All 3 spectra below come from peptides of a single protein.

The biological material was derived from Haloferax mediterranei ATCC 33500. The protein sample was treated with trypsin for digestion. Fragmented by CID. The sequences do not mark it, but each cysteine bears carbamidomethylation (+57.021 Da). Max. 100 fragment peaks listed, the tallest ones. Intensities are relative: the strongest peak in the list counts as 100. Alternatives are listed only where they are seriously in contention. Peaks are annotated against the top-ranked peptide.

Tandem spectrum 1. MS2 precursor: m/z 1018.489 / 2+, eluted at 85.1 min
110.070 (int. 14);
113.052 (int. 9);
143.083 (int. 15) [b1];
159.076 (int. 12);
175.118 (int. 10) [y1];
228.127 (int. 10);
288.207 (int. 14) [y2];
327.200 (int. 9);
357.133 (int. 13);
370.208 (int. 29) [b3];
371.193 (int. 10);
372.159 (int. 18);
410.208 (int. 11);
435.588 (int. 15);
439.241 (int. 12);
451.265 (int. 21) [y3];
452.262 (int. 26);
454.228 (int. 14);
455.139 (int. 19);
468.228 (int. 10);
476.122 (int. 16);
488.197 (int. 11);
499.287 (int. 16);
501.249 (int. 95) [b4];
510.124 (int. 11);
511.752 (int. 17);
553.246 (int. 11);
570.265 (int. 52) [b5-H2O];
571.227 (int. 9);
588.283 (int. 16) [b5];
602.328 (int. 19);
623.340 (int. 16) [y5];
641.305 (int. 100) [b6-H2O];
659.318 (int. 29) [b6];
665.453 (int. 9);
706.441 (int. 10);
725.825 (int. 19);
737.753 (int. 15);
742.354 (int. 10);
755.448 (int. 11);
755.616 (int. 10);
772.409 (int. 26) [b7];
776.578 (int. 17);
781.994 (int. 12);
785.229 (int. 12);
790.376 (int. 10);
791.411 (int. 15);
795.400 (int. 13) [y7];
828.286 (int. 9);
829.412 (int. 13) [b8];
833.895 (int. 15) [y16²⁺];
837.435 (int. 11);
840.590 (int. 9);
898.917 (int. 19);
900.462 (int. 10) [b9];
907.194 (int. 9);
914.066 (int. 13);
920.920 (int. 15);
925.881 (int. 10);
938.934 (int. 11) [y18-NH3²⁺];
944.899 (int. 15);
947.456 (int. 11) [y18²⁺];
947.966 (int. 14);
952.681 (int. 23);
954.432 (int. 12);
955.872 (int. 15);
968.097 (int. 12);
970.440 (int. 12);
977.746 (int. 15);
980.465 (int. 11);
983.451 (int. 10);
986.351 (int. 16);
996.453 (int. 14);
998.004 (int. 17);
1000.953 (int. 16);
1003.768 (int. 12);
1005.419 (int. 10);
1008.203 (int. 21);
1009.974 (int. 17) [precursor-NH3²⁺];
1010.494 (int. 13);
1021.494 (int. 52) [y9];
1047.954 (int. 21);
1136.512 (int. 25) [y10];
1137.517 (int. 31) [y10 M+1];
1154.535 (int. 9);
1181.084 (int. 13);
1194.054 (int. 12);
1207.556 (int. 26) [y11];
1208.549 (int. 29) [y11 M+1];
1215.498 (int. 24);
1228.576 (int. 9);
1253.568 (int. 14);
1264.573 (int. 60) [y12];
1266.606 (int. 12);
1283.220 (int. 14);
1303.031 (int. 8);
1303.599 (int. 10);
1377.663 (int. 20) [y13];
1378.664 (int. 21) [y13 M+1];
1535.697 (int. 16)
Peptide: (carb)-VVQMSALGADPEGDTAYIR
Confidence in the match: strong

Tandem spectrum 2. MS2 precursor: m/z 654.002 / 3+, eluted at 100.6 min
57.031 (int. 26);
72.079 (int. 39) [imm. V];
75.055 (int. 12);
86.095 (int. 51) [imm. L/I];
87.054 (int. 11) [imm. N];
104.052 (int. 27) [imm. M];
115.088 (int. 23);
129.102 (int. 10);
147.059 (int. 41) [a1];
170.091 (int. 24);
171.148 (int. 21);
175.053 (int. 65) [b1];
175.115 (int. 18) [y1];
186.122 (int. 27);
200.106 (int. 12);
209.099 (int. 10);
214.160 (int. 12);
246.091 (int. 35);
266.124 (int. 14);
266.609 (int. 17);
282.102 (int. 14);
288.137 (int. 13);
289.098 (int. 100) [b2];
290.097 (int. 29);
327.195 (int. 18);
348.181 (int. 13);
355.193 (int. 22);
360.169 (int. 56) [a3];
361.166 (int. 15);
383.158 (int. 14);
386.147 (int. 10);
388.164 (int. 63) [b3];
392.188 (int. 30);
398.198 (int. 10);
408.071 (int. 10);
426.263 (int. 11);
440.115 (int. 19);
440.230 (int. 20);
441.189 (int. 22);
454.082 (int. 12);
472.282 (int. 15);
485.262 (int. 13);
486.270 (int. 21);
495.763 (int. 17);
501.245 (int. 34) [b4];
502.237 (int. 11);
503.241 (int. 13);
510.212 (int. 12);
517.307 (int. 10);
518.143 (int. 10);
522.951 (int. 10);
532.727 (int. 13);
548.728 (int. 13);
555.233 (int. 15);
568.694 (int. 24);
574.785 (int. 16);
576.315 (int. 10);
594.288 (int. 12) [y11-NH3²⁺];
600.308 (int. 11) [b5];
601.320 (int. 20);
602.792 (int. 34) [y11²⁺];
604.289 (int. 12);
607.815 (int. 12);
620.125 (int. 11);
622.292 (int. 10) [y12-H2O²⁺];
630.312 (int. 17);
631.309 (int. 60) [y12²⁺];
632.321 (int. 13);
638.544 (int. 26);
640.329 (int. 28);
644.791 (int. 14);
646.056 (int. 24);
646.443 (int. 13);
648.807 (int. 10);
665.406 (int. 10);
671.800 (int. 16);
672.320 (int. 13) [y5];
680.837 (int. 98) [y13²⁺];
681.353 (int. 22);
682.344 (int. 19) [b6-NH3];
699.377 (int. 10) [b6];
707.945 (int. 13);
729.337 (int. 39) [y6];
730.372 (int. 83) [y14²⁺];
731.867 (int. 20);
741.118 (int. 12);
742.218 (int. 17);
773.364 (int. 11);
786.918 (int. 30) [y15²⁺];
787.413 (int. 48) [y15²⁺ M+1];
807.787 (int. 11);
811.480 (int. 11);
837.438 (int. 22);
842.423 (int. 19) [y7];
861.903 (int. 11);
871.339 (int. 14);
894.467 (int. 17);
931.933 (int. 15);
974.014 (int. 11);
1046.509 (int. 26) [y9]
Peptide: (carb)-MNVLVVGGTGFIGSHLCR
Confidence in the match: strong

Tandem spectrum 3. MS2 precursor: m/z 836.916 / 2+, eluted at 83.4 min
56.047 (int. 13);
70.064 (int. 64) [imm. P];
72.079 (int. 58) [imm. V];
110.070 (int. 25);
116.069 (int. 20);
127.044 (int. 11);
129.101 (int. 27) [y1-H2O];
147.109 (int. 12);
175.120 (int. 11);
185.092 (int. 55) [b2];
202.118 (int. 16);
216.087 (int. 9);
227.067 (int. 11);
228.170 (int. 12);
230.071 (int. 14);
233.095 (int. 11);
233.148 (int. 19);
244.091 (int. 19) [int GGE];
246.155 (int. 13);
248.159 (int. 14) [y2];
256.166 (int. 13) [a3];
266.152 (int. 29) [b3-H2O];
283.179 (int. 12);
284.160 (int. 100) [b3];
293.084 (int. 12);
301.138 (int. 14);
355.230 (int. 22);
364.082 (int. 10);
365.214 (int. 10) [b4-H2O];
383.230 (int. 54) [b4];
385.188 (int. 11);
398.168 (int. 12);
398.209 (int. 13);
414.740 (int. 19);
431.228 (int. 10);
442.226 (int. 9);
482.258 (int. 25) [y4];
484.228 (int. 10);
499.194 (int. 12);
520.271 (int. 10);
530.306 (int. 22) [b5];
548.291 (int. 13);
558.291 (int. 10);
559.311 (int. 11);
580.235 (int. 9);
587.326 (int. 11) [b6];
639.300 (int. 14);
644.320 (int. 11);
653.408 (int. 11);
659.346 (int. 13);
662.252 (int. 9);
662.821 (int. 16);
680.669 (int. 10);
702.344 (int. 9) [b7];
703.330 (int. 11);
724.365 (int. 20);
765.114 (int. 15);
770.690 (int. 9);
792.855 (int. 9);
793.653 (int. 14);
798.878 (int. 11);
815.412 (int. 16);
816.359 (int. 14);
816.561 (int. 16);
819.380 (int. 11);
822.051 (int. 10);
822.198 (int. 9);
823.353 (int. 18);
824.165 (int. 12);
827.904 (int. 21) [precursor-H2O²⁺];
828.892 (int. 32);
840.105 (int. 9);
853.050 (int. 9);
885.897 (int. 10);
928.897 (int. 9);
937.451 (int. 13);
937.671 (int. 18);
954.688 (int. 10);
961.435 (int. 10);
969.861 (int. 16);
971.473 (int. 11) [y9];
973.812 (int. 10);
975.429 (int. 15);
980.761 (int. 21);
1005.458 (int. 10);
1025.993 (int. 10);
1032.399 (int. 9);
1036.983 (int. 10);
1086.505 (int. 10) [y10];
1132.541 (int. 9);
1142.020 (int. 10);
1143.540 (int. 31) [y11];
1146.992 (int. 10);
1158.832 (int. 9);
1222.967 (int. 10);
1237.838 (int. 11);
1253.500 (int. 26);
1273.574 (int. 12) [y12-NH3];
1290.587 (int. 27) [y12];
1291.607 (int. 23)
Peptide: PSVVFGDGGEFVSFTK
Confidence in the match: very strong

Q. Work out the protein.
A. Complex I NDUFA9 subunit family protein (HFX_2262, I3R6U0).

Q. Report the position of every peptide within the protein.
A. MNVLVVGGTGFIGSHLCR (1-18), VVQMSALGADPEGDTAYIR (108-126), PSVVFGDGGEFVSFTK (147-162).

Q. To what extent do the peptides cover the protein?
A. 53/301 residues (18%).